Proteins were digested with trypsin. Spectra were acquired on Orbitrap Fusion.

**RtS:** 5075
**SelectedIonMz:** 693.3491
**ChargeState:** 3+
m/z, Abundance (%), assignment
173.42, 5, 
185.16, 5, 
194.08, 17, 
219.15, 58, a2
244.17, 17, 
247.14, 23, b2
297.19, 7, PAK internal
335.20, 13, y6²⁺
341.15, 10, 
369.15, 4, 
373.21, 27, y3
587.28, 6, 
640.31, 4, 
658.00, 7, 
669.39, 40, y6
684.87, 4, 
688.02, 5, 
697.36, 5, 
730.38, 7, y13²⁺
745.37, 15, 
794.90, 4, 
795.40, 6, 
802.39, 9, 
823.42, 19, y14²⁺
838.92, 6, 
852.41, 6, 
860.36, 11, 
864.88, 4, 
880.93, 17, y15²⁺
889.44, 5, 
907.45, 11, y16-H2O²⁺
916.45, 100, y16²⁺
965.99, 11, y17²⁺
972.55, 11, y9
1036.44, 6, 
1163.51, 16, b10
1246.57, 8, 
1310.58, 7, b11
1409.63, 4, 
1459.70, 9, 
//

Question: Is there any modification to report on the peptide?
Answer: Yes, it bears deamidation on N9.

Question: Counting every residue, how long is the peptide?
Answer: Length: 18 residues.

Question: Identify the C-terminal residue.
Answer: Lysine, symbol K.

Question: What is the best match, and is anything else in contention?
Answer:
#1 FVADWSREN[Deamidated]GFVPAKPEK	highly likely, 95%

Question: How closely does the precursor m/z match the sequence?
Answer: The mass error is -0.7 ppm, as the calculated m/z is 693.3496.

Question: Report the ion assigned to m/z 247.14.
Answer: You are looking at b2 at m/z 247.14, which corresponds to the first 2 residues (FV), charge 1+.